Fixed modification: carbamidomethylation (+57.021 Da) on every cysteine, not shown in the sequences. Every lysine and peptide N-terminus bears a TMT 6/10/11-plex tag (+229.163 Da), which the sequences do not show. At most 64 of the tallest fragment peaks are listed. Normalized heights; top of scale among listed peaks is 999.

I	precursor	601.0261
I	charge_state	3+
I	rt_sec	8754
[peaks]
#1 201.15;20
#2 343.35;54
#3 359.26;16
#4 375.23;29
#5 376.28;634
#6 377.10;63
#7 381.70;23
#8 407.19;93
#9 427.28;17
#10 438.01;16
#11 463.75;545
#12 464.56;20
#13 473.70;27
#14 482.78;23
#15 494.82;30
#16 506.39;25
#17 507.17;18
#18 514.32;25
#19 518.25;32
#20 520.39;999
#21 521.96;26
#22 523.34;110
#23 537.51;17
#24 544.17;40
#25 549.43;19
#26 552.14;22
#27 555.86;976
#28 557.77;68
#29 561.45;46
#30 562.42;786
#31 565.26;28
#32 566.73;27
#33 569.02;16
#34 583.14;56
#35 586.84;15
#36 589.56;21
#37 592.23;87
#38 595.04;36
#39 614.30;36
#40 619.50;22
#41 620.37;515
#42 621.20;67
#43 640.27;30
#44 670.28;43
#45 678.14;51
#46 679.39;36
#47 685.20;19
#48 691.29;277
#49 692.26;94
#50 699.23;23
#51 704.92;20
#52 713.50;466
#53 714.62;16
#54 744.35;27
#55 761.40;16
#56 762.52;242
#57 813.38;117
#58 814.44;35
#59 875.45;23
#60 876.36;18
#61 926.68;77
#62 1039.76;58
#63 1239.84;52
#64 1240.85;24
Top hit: EALAAQLLAEWK
P(correct): 99%
Monoisotopic mass: 1800.0551 Da
Backbone bonds with an ion: 7 of 11
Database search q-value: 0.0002
Protein match: Multidrug resistance-associated protein (PAPYR_10096, A0ABQ8UDV7)
Protein positions: 514-525
Taxon: Paratrimastix pyriformis
Neutral mass: 1800.056 Da
Residues the ladder does not order: E1-A4, A5-Q6
Fragment matches: 376.28 = y1 | 377.10 = y1 13C | 407.19 = b6(2+) | 463.75 = b7(2+) | 494.82 = y6(2+) | 520.39 = b8(2+) | 555.86 = b9(2+) | 562.42 = y2 | 614.30 = b4 | 620.37 = b10(2+) | 691.29 = y3 | 692.26 = y3 13C | 713.50 = b11(2+) | 762.52 = y4 | 813.38 = b6 | 814.44 = b6 13C | 875.45 = y5 | 926.68 = b7 | 1039.76 = b8 | 1239.84 = b10 | 1240.85 = b10 13C

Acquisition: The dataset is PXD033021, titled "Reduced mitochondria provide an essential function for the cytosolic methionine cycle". Species of origin: Paratrimastix pyriformis. Conditions of this sample: material: cells; tmt channels: differential centrifugation subcellular fractions (LOPIT). The protease here was trypsin. Fragment spectra were generated by CID and measured on Orbitrap Fusion. Fragment masses are of low resolution, good to about 0.5 m/z.